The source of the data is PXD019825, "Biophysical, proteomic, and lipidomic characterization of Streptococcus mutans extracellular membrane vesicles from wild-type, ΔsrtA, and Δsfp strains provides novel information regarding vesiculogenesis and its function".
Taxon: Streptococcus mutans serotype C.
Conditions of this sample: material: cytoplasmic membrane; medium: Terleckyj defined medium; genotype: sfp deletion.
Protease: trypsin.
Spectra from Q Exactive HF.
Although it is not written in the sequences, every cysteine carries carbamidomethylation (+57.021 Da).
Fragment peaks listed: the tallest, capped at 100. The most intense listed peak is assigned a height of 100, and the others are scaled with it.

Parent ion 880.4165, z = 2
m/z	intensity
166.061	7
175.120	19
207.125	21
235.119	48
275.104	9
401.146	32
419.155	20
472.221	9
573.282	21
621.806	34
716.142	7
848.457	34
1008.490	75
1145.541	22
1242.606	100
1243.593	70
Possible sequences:
1) [-17.0265]-QYGSVPHCGFGLGLER	90%
Mods: cyclisation to pyroglutamate on the N-terminus; Formula: C78H114N22O23S; Error: +2.1 ppm; Explained intensity: 82%; Cleavages seen: 7 of 15; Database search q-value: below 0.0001; From protein: Asparagine--tRNA ligase (asnS, Q8DTM2); Position in protein: 407-422; Species: Streptococcus mutans
Peaks accounted for: 175.120 y1 +R, 848.457 y8, 1008.490 y9 +C, 1145.541 y10 +H, 573.282 y10 2+, 1242.606 y11 +P, 621.806 y11 2+, 275.104 b2 +[-17.0265]-QY, 419.155 b4 +GS, 401.146 b4-H2O, 207.125 internal PH-CO, 235.119 internal PH